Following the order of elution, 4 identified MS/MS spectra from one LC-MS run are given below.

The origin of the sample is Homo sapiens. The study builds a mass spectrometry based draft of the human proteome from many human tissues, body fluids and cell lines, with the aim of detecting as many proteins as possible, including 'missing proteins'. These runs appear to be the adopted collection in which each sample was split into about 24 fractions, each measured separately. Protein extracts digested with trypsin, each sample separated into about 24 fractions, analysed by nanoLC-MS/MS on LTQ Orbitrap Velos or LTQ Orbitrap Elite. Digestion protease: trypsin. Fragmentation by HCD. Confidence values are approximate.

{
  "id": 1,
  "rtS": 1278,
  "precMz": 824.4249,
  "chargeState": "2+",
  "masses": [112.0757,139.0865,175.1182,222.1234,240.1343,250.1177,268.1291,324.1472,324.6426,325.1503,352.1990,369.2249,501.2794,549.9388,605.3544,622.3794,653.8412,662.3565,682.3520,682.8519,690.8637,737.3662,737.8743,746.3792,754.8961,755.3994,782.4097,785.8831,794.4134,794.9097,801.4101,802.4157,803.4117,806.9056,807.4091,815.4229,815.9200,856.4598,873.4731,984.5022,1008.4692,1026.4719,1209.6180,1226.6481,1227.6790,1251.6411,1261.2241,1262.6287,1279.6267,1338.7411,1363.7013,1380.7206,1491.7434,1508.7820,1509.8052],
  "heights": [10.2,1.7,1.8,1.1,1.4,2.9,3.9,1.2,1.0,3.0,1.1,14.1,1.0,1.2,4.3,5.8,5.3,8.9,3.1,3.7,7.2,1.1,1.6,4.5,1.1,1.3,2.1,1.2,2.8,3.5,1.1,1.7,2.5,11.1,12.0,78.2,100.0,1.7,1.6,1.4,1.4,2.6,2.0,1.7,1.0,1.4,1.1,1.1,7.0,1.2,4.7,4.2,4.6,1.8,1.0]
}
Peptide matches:
  [+42.0106]-PQGPPQQGGHPRPPR (confident, 99%)
Modifications: acetylation on the N-terminus; Theoretical neutral mass: 1646.8390 Da; Precursor mass error: -2.3 ppm
Labelled peaks: a1 112.0757, y1 175.1182, a2 240.1343, b2-H2O 250.1177, b2 268.1291, b3 325.1503, y3-NH3 352.1990, y3 369.2249, y9 2+ 501.2794, y5-NH3 605.3544, y5 622.3794, y12-NH3 2+ 653.8412, y12 2+ 662.3565, y13-NH3 2+ 682.3520, y13-NH3 2+ isotope 682.8519, y13 2+ 690.8637, b14 2+ 737.3662, b14 2+ isotope 737.8743, y14-NH3 2+ 746.3792, y14 2+ 754.8961, y14 2+ isotope 755.3994, precursor-H2O 2+ 815.4229, precursor-NH3 2+ 815.9200, y8-NH3 856.4598, y8 873.4731, y9-NH3 984.5022, b10-H2O 1008.4692, b10 1026.4719, y11-NH3 1209.6180, y11 1226.6481, b12 1279.6267, y13-NH3 1363.7013, y13 1380.7206, y14-NH3 1491.7434, y14 1508.7820

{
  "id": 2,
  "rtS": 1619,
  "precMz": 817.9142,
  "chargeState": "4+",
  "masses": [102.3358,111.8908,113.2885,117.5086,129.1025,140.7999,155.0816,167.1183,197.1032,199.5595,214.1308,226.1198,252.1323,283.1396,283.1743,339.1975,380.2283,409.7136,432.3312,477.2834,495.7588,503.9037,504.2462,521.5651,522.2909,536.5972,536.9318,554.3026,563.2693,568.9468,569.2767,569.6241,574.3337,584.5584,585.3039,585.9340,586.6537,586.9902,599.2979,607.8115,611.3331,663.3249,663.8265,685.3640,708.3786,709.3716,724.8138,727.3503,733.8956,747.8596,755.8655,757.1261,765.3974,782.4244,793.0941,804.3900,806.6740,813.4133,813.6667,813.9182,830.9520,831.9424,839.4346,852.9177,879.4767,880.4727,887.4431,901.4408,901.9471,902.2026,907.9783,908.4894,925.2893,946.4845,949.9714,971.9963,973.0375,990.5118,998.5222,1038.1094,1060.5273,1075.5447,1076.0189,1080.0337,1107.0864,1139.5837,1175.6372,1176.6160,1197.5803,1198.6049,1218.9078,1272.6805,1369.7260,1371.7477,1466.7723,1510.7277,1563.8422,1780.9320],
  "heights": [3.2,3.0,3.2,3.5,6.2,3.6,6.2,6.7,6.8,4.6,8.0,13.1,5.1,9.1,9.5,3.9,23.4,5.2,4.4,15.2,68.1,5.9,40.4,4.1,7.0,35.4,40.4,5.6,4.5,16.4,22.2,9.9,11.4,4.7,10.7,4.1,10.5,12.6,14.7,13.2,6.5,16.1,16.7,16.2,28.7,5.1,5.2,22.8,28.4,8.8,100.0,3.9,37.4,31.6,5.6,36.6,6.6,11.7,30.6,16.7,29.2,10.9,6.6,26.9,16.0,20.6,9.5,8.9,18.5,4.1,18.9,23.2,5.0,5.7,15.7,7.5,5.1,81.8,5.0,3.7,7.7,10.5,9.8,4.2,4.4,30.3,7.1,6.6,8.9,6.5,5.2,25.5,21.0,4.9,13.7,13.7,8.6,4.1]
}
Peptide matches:
  GRPQGPPQQGGHQQGPPPPPPGKPQGPPPQGGR selected as M+1 (fairly confident, 90%)
Modifications: none; Theoretical neutral mass: 3266.6558 Da
Labelled peaks: internal GP 155.0816, b2-NH3 197.1032, b2 214.1308, internal PQ 226.1198, internal GPP 252.1323, internal PQG 283.1396, internal PGK 283.1743, internal PPGK 380.2283, b8 2+ 409.7136, internal PPPGK 477.2834, y10 2+ 495.7588, b15 3+ 504.2462, b16 3+ 536.5972, b16 3+ isotope 536.9318, y17 3+ 554.3026, b17 3+ 568.9468, b17 3+ isotope 569.2767, internal PPPPGK 574.3337, y18 3+ 586.6537, y18 3+ isotope 586.9902, b12 2+ 599.2979, y6 611.3331, b13 2+ 663.3249, b13 2+ isotope 663.8265, y14 2+ 685.3640, y7 708.3786, b14 2+ 727.3503, y15 2+ 733.8956, b15 2+ 755.8655, y8 765.3974, y16 2+ 782.4244, b16 2+ 804.3900, precursor-NH3 4+ 813.4133, precursor-NH3 4+ isotope 813.6667, precursor-NH3 4+ 2nd isotope 813.9182, y17 2+ 830.9520, b17 2+ 852.9177, y18 2+ 879.4767, b18 2+ 901.4408, b18 2+ isotope 901.9471, y19 2+ 907.9783, b9 946.4845, b19 2+ 949.9714, y10 990.5118, b11 1060.5273, b22 2+ 1075.5447, b23 2+ 1139.5837, y12 1175.6372, b12 1197.5803, y13 1272.6805, y14 1369.7260, y15 1466.7723, b15 1510.7277, y16 1563.8422

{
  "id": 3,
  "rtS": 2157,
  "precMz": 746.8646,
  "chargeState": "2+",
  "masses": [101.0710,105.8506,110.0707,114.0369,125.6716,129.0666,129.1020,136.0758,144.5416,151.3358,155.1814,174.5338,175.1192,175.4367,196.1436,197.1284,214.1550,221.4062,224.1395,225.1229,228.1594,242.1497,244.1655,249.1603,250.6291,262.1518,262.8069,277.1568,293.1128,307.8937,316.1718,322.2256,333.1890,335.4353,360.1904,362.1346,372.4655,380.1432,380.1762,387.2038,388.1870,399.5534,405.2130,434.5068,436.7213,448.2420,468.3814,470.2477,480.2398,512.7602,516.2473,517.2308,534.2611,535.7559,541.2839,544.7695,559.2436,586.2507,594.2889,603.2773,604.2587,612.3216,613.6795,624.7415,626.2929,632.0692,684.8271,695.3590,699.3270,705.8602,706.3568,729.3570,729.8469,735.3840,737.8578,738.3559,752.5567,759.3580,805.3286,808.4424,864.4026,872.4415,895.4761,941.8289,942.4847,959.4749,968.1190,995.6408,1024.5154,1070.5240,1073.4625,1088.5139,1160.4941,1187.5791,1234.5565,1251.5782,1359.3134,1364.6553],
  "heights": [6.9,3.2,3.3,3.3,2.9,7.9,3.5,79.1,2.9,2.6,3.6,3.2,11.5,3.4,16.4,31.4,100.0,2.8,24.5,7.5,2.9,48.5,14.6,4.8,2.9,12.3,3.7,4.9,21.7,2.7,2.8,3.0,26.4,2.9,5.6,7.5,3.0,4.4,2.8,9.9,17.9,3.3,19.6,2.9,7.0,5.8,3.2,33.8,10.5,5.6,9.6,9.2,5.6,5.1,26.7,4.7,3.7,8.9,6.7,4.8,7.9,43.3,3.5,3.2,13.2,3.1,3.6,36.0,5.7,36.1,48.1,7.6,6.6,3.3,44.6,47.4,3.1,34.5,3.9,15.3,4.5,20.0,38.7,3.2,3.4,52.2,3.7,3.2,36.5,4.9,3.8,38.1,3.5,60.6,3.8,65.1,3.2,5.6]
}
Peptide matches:
  QLYESLM[+15.9949]AAHASR (confident, 99%)
Modifications: oxidation on M7; Theoretical neutral mass: 1491.7140 Da; Precursor mass error: +0.4 ppm
Labelled peaks: a1 101.0710, imm(H) 110.0707, imm(Y) 136.0758, y1 175.1192, a2 214.1550, b2-H2O 224.1395, b2-NH3 225.1229, b2 242.1497, internal LY-CO 249.1603, y2 262.1518, internal LY 277.1568, internal YE 293.1128, y3 333.1890, internal YES-H2O 362.1346, internal YES 380.1432, b3-H2O 387.2038, b3-NH3 388.1870, b3 405.2130, y8 2+ 436.7213, y9-CH4SO 2+ 448.2420, y4 470.2477, y9 2+ 480.2398, b4-H2O 516.2473, b4-NH3 517.2308, b4 534.2611, y10-H2O 2+ 535.7559, y5 541.2839, b5-H2O 603.2773, b5-NH3 604.2587, y6 612.3216, y11 2+ 626.2929, y7-CH4SO 695.3590, precursor-H2O 2+ 737.8578, precursor-NH3 2+ 738.3559, y7 759.3580, y8-CH4SO 808.4424, y8 872.4415, y9-CH4SO 895.4761, y9 959.4749, y10-CH4SO 1024.5154, y10 1088.5139, y11-CH4SO 1187.5791, y11-NH3 1234.5565, y11 1251.5782, y12 1364.6553

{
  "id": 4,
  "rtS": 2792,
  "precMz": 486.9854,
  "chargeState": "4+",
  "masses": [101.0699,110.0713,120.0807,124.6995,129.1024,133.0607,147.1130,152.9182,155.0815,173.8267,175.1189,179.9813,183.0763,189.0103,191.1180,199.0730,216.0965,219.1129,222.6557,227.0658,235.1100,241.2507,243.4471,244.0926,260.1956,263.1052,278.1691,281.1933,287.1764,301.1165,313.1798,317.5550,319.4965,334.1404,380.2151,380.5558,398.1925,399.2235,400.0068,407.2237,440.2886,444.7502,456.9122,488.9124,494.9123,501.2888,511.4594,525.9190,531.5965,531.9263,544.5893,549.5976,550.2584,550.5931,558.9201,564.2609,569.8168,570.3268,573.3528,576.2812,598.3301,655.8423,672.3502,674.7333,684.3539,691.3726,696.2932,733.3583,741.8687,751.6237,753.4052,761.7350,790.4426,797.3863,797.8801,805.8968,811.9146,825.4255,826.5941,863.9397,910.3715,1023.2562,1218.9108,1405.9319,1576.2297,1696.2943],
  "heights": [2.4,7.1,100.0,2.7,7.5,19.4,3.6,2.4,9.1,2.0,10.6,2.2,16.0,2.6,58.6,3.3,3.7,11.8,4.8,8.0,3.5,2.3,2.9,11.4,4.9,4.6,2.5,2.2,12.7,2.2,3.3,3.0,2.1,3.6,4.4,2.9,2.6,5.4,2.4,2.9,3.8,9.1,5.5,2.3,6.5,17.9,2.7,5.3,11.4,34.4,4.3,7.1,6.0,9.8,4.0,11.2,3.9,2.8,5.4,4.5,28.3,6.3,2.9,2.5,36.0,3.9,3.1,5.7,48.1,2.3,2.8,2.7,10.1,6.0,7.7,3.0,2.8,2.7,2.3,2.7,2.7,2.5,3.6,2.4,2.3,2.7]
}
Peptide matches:
  AFDQDGDGHITVDELRR selected as M+1 (fairly confident, 90%)
Modifications: none; Theoretical neutral mass: 1942.9133 Da
Labelled peaks: imm(Q) 101.0699, imm(H) 110.0713, imm(F) 120.0807, y1 175.1189, a2 191.1180, internal DQ-CO 216.0965, b2 219.1129, y3 2+ 222.6557, internal DQ 244.0926, y4-H2O 2+ 278.1691, y4 2+ 287.1764, internal QDG 301.1165, b3 334.1404, y9 3+ 380.2151, y10 3+ 399.2235, y7 2+ 444.7502, y13 3+ 494.9123, y8 2+ 501.2888, y9 2+ 569.8168, y10 2+ 598.3301, y11 2+ 655.8423, y12 2+ 684.3539, y13-NH3 2+ 733.3583, y13 2+ 741.8687, y14-NH3 2+ 797.3863, y14 2+ 805.8968